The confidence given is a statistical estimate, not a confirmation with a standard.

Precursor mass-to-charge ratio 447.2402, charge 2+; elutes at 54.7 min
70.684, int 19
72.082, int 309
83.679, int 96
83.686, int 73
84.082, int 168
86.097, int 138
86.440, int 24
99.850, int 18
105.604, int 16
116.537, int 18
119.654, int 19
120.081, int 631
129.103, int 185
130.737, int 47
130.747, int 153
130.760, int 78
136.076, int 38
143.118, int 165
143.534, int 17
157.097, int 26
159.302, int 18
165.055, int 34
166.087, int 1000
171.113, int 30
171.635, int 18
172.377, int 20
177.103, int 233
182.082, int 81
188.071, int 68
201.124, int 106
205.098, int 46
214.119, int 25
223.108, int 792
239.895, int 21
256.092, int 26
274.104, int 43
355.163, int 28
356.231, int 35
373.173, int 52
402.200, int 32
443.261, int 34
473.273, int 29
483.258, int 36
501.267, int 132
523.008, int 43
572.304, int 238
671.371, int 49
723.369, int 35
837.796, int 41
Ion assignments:
imm(V): 72.08
imm(K-NH3): 84.08
imm(L/I): 86.10
imm(F): 120.08
int(VG-CO): 129.10
a2: 143.12
int(VG): 157.10
y1: 166.09
b2: 171.11
y2-H2O: 205.10
y2: 223.11
int(GSE-H2O): 256.09
int(GSE): 274.10
b4: 356.23
int(GSEV): 373.17
int(KGSE): 402.20
b5: 443.26
b6: 572.30
b7: 671.37
y7: 723.37
Putative peptide: GLKGSEVGF - 0.99
Mods: none; Formula: C40H64N10O13; Mass error: +0.5 ppm; Matched intensity: 72%; Bonds covered: 6 of 8; Protein's organism: Homo sapiens; Precursor neutral mass: 892.466 Da

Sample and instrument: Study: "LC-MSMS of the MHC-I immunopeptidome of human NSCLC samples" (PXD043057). The specimen is from Homo sapiens. Sample details: material: lung tumor tissue; clinical group: non-small cell lung carcinoma; extract: MHC class I immunoprecipitation (W6/32), eluted peptides. Keep in mind that nobody digested this sample with a protease before measuring it. Spectrometer: orbitrap.